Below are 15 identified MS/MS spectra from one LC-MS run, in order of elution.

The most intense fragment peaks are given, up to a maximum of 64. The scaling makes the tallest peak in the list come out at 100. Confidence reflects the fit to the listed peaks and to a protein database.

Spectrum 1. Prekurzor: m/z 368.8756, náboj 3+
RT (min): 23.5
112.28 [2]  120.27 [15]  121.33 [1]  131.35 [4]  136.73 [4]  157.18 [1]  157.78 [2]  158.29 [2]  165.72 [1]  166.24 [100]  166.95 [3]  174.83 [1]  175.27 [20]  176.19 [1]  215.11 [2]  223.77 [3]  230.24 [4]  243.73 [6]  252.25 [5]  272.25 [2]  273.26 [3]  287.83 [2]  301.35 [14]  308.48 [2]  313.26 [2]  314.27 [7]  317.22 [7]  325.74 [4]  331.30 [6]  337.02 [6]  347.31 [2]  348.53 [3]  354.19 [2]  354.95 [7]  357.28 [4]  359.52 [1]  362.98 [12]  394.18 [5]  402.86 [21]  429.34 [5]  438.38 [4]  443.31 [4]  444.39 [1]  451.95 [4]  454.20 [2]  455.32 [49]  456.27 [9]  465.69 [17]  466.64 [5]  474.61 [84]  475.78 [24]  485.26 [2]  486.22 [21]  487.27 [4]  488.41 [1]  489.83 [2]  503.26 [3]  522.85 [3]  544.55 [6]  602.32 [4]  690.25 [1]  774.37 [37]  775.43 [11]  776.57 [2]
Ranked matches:
1. [TMT6plex]-APGFGDRR (0.99)
Molecular formula: C45[13C]4H78N15[15N]O13 | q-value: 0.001 | Residues whose order the peaks leave open: G5-D6
Matched peaks: 175.27 = y1; 331.30 = y2; 166.24 = y2++; 503.26 = y4; 252.25 = y4++; 325.74 = y5++; 354.19 = y6++; 402.86 = y7++; 301.35 = b1; 455.32 = b3; 602.32 = b4; 774.37 = b6; 465.69 = b7++; 314.27 = y2-NH3; 429.34 = y3-NH3; 486.22 = y4-NH3; 273.26 = a1; 362.98 = parent-H2O+++; 120.27 = imm(F); 456.27 = b3 isotope; 487.27 = y4-NH3 isotope; 775.43 = b6 isotope

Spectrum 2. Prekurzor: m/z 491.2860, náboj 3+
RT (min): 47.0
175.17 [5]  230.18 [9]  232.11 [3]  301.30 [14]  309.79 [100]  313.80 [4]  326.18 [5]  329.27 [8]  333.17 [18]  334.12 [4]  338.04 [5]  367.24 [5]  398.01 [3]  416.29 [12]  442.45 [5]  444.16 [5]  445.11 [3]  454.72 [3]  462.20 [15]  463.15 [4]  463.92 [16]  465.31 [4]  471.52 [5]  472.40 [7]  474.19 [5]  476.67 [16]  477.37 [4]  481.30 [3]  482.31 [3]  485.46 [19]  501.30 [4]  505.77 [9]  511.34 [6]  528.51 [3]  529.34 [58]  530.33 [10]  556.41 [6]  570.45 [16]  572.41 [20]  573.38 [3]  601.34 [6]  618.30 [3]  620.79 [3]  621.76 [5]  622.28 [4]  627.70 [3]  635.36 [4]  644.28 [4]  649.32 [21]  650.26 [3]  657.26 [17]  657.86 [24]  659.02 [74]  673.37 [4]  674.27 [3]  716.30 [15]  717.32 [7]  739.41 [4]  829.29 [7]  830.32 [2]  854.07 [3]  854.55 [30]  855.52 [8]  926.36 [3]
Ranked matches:
1. [TMT6plex]-VSLPLDRETGR (0.99)
Molecular formula: C60[13C]4H111N18[15N]O20 | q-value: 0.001 | Residues whose order the peaks leave open: P4-L5
Matched peaks: 175.17 = y1; 232.11 = y2; 333.17 = y3; 462.20 = y4; 618.30 = y5; 309.79 = y5++; 367.24 = y6++; 472.40 = y8++; 572.41 = y10++; 329.27 = b1; 416.29 = b2; 529.34 = b3; 739.41 = b5; 854.55 = b6; 505.77 = b7++; 570.45 = b8++; 649.32 = b10++; 716.30 = y6-NH3; 511.34 = b3-H2O; 301.30 = a1 or y5-NH3++; 485.46 = parent-H2O+++; 463.15 = y4 isotope; 530.33 = b3 isotope; 717.32 = y6-NH3 isotope; 855.52 = b6 isotope

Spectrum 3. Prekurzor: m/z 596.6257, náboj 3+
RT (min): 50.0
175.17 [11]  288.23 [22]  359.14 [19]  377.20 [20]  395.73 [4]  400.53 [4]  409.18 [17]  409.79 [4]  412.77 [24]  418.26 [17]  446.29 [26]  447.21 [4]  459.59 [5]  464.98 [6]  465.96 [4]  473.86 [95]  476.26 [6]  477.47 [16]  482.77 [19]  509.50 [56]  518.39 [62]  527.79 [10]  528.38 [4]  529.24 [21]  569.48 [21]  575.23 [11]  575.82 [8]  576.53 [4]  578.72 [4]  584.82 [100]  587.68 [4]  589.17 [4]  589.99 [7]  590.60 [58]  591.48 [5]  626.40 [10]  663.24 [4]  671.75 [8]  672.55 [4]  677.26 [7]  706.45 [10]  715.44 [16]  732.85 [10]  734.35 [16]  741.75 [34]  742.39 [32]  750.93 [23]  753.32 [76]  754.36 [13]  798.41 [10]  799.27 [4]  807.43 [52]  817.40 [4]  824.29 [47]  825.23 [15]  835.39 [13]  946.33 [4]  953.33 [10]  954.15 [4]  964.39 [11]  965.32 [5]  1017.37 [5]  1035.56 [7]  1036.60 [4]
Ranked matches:
1. [TMT6plex]-FVNSGTEAC[Carbamidomethyl]M[Oxidation]SALR (0.99)
Molecular formula: C71[13C]4H123N20[15N]O25S2 | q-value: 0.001 | Residues whose order the peaks leave open: N3-S4, C9-M10
Matched peaks: 175.17 = y1; 288.23 = y2; 359.14 = y3; 446.29 = y4; 753.32 = y6; 824.29 = y7; 412.77 = y7++; 953.33 = y8; 477.47 = y8++; 527.79 = y9++; 377.20 = b1; 476.26 = b2; 677.26 = b4; 734.35 = b5; 835.39 = b6; 418.26 = b6++; 964.39 = b7; 482.77 = b7++; 1035.56 = b8; 518.39 = b8++; 671.75 = b10++; 715.44 = b11++; 750.93 = b12++; 807.43 = b13++; 575.23 = y5-H2O; 817.40 = b6-H2O; 473.86 = b7-H2O++; 509.50 = b8-H2O++; 741.75 = b12-H2O++; 798.41 = b13-H2O++; 706.45 = y13++ or b11-H2O++; 590.60 = parent-H2O+++; 447.21 = y4 isotope; 754.36 = y6 isotope; 825.23 = y7 isotope; 954.15 = y8 isotope; 965.32 = b7 isotope; 1036.60 = b8 isotope

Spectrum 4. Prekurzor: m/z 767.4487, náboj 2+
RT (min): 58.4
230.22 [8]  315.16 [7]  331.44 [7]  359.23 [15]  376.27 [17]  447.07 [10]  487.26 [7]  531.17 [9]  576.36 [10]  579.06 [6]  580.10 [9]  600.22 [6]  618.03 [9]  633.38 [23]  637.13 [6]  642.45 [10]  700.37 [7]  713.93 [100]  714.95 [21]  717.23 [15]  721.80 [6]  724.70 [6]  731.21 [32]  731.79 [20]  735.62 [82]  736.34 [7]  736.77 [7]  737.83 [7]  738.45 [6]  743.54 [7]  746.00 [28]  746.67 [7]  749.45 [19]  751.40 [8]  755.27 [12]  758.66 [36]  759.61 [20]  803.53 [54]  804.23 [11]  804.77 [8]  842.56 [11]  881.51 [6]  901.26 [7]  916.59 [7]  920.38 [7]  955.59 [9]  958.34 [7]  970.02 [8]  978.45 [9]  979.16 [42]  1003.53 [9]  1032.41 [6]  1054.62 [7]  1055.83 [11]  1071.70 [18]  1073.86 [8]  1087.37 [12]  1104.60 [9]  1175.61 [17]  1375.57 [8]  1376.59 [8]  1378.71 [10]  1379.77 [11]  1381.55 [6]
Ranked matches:
1. [TMT6plex]-EATSLGLGEAK[TMT6plex] (0.99)
Molecular formula: C61[13C]8H118N14[15N]2O22 | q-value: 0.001 | Residues whose order the peaks leave open: G6-L7
Matched peaks: 376.27 = y1; 447.07 = y2; 576.36 = y3; 633.38 = y4; 803.53 = y6; 916.59 = y7; 1003.53 = y8; 1104.60 = y9; 1175.61 = y10; 359.23 = b1; 531.17 = b3; 731.21 = b5; 958.34 = b8; 600.22 = b4-H2O; 758.66 = parent-H2O++

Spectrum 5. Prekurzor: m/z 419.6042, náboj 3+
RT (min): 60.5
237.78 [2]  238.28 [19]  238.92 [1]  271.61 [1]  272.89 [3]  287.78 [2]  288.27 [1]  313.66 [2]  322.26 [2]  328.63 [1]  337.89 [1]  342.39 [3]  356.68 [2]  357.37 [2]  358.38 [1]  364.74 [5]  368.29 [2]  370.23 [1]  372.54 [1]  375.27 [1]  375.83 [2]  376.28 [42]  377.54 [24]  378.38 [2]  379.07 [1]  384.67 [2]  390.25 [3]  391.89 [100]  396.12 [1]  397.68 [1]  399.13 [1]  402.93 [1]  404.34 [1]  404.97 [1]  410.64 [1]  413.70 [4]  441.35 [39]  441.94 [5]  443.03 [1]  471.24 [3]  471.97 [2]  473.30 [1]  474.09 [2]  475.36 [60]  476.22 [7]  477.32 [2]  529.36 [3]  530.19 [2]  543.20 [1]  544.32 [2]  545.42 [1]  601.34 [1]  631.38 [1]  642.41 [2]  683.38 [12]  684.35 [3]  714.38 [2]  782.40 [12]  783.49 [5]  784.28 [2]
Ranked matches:
1. [TMT6plex]-GELPGVVK[TMT6plex] (0.98)
Molecular formula: C52[13C]8H103N11[15N]2O15 | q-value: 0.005 | Residues whose order the peaks leave open: G1-L3
Matched peaks: 376.28 = y1; 475.36 = y2; 238.28 = y2++; 287.78 = y3++; 364.74 = y5++; 529.36 = b3; 313.66 = b4++; 683.38 = b5; 342.39 = b5++; 782.40 = b6; 391.89 = b6++; 441.35 = b7++; 476.22 = y2 isotope; 684.35 = b5 isotope; 783.49 = b6 isotope

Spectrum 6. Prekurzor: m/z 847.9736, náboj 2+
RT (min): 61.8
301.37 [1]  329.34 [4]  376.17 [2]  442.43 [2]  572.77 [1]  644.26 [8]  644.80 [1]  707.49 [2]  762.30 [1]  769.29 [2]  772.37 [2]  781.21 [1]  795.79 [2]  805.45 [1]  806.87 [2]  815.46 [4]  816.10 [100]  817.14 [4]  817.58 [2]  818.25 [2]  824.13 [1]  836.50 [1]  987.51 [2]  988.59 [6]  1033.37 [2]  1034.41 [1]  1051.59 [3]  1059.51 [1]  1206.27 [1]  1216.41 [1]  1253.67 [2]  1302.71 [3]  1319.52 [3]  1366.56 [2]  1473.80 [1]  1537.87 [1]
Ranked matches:
1. [TMT6plex]-VLSDQSEAM[Oxidation]LK[TMT6plex] (0.99)
Molecular formula: C67[13C]8H129N15[15N]2O24S | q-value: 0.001 | Residues whose order the peaks leave open: S3-D4, Q5-E7, A8-L10
Matched peaks: 707.49 = y4; 1051.59 = y7; 1253.67 = y9; 329.34 = b1; 442.43 = b2; 644.26 = b4; 988.59 = b7; 1319.52 = b10; 1302.71 = b10-NH3

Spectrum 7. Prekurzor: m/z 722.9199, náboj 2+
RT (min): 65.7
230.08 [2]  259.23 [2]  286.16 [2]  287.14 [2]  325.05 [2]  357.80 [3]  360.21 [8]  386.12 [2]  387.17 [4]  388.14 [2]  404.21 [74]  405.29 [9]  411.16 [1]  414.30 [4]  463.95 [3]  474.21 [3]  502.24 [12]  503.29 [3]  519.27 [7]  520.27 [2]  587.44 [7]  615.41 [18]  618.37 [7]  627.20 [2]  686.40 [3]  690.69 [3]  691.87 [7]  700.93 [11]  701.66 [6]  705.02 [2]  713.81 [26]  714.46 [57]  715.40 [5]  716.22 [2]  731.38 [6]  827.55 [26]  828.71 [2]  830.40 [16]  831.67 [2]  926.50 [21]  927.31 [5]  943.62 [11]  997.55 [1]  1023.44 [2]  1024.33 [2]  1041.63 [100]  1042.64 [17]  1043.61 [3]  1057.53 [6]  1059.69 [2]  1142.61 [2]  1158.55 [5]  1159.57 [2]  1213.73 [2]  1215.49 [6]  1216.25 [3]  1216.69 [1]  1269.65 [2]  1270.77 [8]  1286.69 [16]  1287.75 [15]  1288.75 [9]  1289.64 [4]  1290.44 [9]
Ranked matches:
1. [TMT6plex]-GTNLVLVDTAGR (0.99)
Molecular formula: C59[13C]4H110N17[15N]O20 | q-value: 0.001 | Residues whose order the peaks leave open: none
Matched peaks: 404.21 = y4; 519.27 = y5; 618.37 = y6; 731.38 = y7; 830.40 = y8; 943.62 = y9; 1057.53 = y10; 1158.55 = y11; 615.41 = b4; 827.55 = b6; 1041.63 = b8; 1142.61 = b9; 1213.73 = b10; 1270.77 = b11; 286.16 = y3-NH3; 387.17 = y4-NH3; 259.23 = a1; 360.21 = a2; 474.21 = a3; 587.44 = a4; 686.40 = a5; 502.24 = b3 or y5-NH3; 926.50 = b7 or y9-NH3; 713.81 = parent-H2O++; 405.29 = y4 isotope; 520.27 = y5 isotope; 828.71 = b6 isotope; 1042.64 = b8 isotope; 1159.57 = y11 isotope

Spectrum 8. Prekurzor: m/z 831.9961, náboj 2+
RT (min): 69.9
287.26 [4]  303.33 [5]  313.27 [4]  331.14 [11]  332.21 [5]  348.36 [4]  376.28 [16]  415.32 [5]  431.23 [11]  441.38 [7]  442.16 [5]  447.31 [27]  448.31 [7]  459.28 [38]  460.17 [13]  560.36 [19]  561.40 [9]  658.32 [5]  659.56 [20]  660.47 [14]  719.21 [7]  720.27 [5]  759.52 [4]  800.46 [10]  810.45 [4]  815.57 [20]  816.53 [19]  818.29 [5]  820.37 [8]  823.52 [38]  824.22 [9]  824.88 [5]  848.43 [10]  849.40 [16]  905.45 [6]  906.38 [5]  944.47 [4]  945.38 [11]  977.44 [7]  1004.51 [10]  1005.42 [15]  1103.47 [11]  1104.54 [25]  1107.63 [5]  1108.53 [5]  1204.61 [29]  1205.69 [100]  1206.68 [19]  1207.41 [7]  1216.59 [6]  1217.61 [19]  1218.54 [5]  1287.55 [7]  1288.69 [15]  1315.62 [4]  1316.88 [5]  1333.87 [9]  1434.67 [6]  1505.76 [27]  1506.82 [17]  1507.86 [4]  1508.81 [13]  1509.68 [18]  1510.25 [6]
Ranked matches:
1. [TMT6plex]-TQPYEGVVIAK[TMT6plex] (0.99)
Molecular formula: C71[13C]8H129N15[15N]2O21 | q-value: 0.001 | Residues whose order the peaks leave open: none
Matched peaks: 376.28 = y1; 447.31 = y2; 560.36 = y3; 659.56 = y4; 815.57 = y6; 944.47 = y7; 1107.63 = y8; 1204.61 = y9; 331.14 = b1; 459.28 = b2; 848.43 = b5; 905.45 = b6; 1004.51 = b7; 1103.47 = b8; 1216.59 = b9; 441.38 = b2-H2O; 303.33 = a1; 431.23 = a2; 448.31 = y2 isotope; 460.17 = b2 isotope; 561.40 = y3 isotope

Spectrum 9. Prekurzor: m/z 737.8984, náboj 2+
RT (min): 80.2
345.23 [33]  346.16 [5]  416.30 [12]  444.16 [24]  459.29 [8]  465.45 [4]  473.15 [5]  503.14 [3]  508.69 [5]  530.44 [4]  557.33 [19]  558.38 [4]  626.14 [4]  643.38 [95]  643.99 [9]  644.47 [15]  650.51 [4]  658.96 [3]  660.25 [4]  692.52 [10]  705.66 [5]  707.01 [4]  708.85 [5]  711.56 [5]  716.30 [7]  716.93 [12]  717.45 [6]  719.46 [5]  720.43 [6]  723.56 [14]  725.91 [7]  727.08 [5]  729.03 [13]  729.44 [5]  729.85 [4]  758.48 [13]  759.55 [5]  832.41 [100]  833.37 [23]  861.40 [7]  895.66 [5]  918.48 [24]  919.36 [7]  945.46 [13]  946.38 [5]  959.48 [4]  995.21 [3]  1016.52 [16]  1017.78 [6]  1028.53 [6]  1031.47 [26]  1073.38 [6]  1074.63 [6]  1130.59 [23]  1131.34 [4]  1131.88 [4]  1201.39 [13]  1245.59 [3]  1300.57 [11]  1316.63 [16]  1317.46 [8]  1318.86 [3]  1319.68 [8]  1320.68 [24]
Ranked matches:
1. [TMT6plex]-DVIC[Carbamidomethyl]DLAGQVR (0.99)
Molecular formula: C59[13C]4H108N17[15N]O20S | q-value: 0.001 | Residues whose order the peaks leave open: G8-V10
Matched peaks: 459.29 = y4; 530.44 = y5; 643.38 = y6; 758.48 = y7; 918.48 = y8; 1031.47 = y9; 1130.59 = y10; 345.23 = b1; 444.16 = b2; 557.33 = b3; 832.41 = b5; 945.46 = b6; 1016.52 = b7; 1300.57 = b10; 416.30 = a2; 729.03 = parent-H2O++; 558.38 = b3 isotope; 759.55 = y7 isotope; 833.37 = b5 isotope; 919.36 = y8 isotope; 946.38 = b6 isotope

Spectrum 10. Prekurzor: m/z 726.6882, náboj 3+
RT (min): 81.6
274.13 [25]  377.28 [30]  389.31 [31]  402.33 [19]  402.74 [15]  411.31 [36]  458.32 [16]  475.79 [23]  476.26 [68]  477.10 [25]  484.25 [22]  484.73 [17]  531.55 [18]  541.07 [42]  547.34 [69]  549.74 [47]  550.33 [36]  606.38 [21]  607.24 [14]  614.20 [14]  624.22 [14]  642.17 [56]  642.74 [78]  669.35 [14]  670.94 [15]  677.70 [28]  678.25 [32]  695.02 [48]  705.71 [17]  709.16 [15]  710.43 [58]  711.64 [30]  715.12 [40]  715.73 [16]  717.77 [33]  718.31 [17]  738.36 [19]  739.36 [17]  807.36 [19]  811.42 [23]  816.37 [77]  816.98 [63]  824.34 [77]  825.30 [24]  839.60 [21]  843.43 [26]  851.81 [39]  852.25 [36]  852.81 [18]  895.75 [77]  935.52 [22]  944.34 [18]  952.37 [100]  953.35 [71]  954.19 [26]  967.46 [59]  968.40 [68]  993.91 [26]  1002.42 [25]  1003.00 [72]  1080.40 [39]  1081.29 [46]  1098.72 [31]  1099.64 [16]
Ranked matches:
1. [TMT6plex]-FPYTTQMQGANYASDVR (0.99)
Molecular formula: C93[13C]4H145N24[15N]O30S | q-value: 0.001 | Residues whose order the peaks leave open: P2-T4
Matched peaks: 274.13 = y2; 389.31 = y3; 476.26 = y4; 547.34 = y5; 710.43 = y6; 824.34 = y7; 952.37 = y9; 1080.40 = y10; 541.07 = y10++; 606.38 = y11++; 377.28 = b1; 738.36 = b4; 839.60 = b5; 967.46 = b6; 1098.72 = b7; 614.20 = b8++; 642.74 = b9++; 678.25 = b10++; 816.37 = b12++; 851.81 = b13++; 895.75 = b14++; 1002.42 = b16++; 811.42 = a5; 807.36 = y7-NH3 or b12-H2O++; 477.10 = y4 isotope; 825.30 = y7 isotope; 953.35 = y9 isotope; 1099.64 = b7 isotope

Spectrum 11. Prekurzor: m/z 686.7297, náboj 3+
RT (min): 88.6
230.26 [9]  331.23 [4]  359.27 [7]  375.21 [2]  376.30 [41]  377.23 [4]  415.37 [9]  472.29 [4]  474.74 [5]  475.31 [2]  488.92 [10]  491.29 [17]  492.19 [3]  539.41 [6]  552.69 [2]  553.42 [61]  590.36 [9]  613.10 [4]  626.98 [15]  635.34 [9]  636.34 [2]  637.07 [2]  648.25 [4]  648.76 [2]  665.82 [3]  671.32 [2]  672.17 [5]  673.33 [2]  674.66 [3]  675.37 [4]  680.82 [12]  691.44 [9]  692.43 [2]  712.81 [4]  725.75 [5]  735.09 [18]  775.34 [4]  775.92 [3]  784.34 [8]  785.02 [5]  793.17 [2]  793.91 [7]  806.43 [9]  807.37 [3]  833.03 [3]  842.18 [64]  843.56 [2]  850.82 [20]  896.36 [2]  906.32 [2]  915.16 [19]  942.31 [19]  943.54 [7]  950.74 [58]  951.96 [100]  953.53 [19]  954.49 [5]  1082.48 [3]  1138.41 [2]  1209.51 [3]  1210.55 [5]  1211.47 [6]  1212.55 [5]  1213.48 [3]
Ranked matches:
1. [TMT6plex]-EIK[TMT6plex]FEFDTVDK[TMT6plex] (0.99)
Molecular formula: C87[13C]12H155N16[15N]3O27 | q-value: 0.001 | Residues whose order the peaks leave open: none
Matched peaks: 376.30 = y1; 491.29 = y2; 590.36 = y3; 691.44 = y4; 806.43 = y5; 953.53 = y6; 1082.48 = y7; 793.91 = y9++; 850.82 = y10++; 472.29 = b2; 415.37 = b3++; 488.92 = b4++; 553.42 = b5++; 626.98 = b6++; 735.09 = b8++; 784.34 = b9++; 842.18 = b10++; 331.23 = a1; 680.82 = parent-H2O+++; 377.23 = y1 isotope; 492.19 = y2 isotope; 692.43 = y4 isotope; 807.37 = y5 isotope; 954.49 = y6 isotope

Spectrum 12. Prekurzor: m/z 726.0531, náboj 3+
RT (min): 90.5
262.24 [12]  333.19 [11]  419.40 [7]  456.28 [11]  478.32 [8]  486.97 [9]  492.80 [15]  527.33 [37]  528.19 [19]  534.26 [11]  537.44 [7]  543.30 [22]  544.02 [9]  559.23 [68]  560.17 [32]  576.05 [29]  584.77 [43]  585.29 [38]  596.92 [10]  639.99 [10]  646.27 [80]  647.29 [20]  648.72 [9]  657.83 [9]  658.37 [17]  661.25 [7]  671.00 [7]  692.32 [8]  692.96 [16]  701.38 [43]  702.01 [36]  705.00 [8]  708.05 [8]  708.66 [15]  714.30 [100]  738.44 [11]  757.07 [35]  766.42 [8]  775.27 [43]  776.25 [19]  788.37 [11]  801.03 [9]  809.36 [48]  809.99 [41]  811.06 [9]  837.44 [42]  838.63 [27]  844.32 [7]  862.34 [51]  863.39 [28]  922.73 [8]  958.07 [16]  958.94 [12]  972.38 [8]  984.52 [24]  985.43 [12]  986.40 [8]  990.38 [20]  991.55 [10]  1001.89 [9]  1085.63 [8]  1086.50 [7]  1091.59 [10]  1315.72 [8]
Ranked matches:
1. [TMT6plex]-ILAPGGVFTTQSESPEASR (0.99)
Molecular formula: C92[13C]4H155N24[15N]O32 | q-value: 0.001 | Residues whose order the peaks leave open: I1-L2, P4-G6, P15-E16
Matched peaks: 262.24 = y2; 333.19 = y3; 559.23 = y5; 646.27 = y6; 775.27 = y7; 862.34 = y8; 990.38 = y9; 1091.59 = y10; 596.92 = y11++; 456.28 = b2; 527.33 = b3; 738.44 = b6; 837.44 = b7; 419.40 = b7++; 984.52 = b8; 492.80 = b8++; 1085.63 = b9; 543.30 = b9++; 658.37 = b11++; 701.38 = b12++; 766.42 = b13++; 809.36 = b14++; 922.73 = b16++; 958.07 = b17++; 1001.89 = b18++; 844.32 = y8-H2O; 972.38 = y9-H2O; 537.44 = y10-H2O++; 661.25 = y12-H2O++; 534.26 = b9-H2O++; 584.77 = b10-H2O++; 692.32 = b12-H2O++; 757.07 = b13-H2O++; 560.17 = y5 isotope; 647.29 = y6 isotope; 776.25 = y7 isotope; 838.63 = b7 isotope; 863.39 = y8 isotope; 985.43 = b8 isotope; 991.55 = y9 isotope

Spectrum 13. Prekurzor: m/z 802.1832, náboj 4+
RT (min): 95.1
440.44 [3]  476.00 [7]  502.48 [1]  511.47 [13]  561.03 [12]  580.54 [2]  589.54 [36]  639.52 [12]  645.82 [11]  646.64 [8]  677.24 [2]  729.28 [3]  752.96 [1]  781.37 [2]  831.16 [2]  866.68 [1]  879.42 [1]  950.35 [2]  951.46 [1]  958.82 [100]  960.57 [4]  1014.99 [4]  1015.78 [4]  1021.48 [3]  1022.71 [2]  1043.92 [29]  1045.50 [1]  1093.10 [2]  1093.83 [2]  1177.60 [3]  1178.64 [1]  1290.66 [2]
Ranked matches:
1. [TMT6plex]-GLTTGYGAAVGLPSADNEELSVENVK[TMT6plex]R (0.90)
Molecular formula: C133[13C]8H231N35[15N]2O47 | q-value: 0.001 | Residues whose order the peaks leave open: G1-G7, P13-R27
Matched peaks: 958.82 = y15++; 639.52 = y15+++; 1014.99 = y16++; 1043.92 = y17++; 440.44 = b7++; 950.35 = b8; 476.00 = b8++; 1021.48 = b9; 511.47 = b9++; 561.03 = b10++; 1177.60 = b11; 589.54 = b11++; 645.82 = b12++; 951.46 = b8 isotope; 1178.64 = b11 isotope

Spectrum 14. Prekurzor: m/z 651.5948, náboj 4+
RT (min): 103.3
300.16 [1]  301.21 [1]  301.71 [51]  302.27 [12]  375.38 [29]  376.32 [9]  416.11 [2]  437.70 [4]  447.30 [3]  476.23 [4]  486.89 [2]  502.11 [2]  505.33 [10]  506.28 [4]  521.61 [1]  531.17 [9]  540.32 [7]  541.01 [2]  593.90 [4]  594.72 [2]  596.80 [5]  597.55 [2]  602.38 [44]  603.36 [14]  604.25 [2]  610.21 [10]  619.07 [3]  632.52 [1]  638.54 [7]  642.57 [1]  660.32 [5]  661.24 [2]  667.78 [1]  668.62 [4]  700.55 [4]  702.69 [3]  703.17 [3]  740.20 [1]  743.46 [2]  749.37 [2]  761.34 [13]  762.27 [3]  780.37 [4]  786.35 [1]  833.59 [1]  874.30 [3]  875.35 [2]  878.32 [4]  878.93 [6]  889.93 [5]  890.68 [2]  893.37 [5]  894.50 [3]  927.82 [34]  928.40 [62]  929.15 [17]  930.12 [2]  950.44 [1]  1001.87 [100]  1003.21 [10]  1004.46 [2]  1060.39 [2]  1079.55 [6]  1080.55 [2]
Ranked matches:
1. [TMT6plex]-VFPGGDAEFIHPSDGVFPEK[TMT6plex] (0.90)
Molecular formula: C116[13C]8H181N25[15N]2O34 | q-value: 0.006 | Residues whose order the peaks leave open: V1-F2, P3-H11, P12-V16, E19-K20
Matched peaks: 505.33 = y2; 602.38 = y3; 301.71 = y3++; 375.38 = y4++; 476.23 = b2; 700.55 = b11++; 928.40 = b16++; 1001.87 = b17++; 506.28 = y2 isotope; 603.36 = y3 isotope

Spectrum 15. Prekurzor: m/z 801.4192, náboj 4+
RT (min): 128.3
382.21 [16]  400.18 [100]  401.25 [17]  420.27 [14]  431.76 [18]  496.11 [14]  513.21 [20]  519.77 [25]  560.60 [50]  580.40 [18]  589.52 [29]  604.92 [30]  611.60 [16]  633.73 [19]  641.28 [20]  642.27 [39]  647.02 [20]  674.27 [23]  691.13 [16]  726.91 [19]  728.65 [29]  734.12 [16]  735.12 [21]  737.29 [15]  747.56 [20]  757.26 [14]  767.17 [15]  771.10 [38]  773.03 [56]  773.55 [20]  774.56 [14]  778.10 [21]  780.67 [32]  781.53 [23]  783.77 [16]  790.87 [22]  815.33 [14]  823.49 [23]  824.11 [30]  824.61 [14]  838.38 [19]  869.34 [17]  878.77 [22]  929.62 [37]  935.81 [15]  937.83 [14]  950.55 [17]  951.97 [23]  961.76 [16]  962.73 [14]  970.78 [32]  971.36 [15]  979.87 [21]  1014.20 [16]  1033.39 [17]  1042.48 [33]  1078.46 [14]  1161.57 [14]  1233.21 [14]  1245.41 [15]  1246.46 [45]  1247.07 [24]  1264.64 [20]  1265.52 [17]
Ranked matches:
1. [TMT6plex]-YELTSPEAGSPPILATTPIFDMELPQR (0.90)
Molecular formula: C142[13C]4H229N32[15N]O45S | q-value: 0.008 | Residues whose order the peaks leave open: Y1-S5, P6-A8, G9-S10, P11-A15, P18-M22, P25-R27
Matched peaks: 400.18 = y3; 513.21 = y4; 642.27 = y5; 1245.41 = y10; 1042.48 = y19++; 823.49 = b5; 1264.64 = b10; 878.77 = b15++; 382.21 = y3-H2O; 1246.46 = b10-H2O; 970.78 = b17-H2O++; 401.25 = y3 isotope; 1265.52 = b10 isotope

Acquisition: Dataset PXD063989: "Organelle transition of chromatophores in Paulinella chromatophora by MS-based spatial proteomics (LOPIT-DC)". Biological source: Paulinella chromatophora. enzyme=trypsin. Instrument and fragmentation method: Orbitrap Fusion Lumos, CID. Low-resolution MS/MS; allow 0.5 m/z on fragment masses.